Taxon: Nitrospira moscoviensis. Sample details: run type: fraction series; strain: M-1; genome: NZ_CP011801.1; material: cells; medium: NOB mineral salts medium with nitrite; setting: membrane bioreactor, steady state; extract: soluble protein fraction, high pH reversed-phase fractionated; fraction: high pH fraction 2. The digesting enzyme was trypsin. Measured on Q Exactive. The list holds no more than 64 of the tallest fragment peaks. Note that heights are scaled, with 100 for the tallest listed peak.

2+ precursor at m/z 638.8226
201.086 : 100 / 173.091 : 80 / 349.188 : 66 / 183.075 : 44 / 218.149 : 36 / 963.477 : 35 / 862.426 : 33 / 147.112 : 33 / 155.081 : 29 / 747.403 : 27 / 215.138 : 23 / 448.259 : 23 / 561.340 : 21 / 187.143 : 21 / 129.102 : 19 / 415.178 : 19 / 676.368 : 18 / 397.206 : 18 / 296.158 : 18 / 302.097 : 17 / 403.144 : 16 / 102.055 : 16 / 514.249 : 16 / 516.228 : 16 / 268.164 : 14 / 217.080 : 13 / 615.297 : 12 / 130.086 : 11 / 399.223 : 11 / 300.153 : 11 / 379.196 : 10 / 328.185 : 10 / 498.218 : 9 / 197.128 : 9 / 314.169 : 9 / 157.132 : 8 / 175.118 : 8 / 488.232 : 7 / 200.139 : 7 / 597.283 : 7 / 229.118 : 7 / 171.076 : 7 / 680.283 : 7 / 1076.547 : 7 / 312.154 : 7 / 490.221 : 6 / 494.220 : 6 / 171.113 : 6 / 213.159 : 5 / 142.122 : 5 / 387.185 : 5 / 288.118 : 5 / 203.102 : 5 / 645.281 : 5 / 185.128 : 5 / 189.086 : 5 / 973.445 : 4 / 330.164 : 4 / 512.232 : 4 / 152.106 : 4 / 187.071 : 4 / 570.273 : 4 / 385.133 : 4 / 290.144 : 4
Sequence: EALTDADLVMAK
Match confidence: 0.99
Formula: C54H93N13O20S
Theoretical neutral mass: 1275.6381 Da
Precursor mass error: -5.8 ppm
Intensity explained: 80%
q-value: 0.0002
From protein: 3-oxoacyl-[acyl-carrier-protein] synthase 2 (fabF, A0A0K2GCE9)
Location: 86-97
Measured neutral mass: 1275.631 Da
Ion assignments: 102.06 = a1; 129.10 = y1-H2O; 130.09 = y1-NH3; 147.11 = y1; 157.13 = internal AL-CO; 173.09 = a2; 183.08 = b2-H2O; 185.13 = internal AL; 187.07 = internal DA; 187.14 = internal LT-CO; 189.09 = internal TD-CO; 197.13 = internal LT-H2O; 200.14 = y2-H2O; 201.09 = b2; 213.16 = internal LV; 215.14 = internal LT; 217.08 = internal TD; 218.15 = y2; 229.12 = internal DL; 288.12 = internal TDA; 296.16 = b3-H2O; 300.15 = internal ADL; 302.10 = internal DAD; 312.15 = internal LTD-H2O; 314.17 = b3; 328.19 = internal DLV; 330.16 = internal LTD; 349.19 = y3; 397.21 = b4-H2O; 399.22 = internal ADLV; 403.14 = internal TDAD; 415.18 = internal DADL; 448.26 = y4; 512.23 = b5-H2O; 561.34 = y5; 676.37 = y6; 747.40 = y7; 862.43 = y8; 963.48 = y9